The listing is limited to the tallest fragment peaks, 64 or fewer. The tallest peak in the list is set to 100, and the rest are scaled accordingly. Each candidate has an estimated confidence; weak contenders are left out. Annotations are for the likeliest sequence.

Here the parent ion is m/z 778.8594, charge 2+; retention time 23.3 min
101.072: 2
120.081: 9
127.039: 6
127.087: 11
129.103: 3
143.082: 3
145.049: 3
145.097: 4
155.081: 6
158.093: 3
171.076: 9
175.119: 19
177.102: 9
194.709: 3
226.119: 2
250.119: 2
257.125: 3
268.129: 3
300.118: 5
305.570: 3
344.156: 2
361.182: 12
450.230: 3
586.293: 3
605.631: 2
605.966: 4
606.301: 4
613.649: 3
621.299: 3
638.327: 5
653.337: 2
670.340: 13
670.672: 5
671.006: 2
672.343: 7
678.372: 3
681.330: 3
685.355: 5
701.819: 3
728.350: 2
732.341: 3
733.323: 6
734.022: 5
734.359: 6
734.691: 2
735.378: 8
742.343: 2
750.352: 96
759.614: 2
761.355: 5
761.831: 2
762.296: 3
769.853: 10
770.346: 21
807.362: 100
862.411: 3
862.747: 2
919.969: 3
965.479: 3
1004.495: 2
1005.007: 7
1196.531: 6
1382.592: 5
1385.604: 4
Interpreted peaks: nothing assigned
Best candidate: not identified

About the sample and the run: Origin (species): Mus musculus. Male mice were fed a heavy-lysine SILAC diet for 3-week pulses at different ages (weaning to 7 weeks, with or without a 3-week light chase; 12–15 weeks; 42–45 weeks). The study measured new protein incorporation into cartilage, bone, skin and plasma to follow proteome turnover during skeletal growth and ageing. The sample: treatment: pulsed SILAC heavy lysine diet. Digestion protease: trypsin. Fragmentation type: HCD.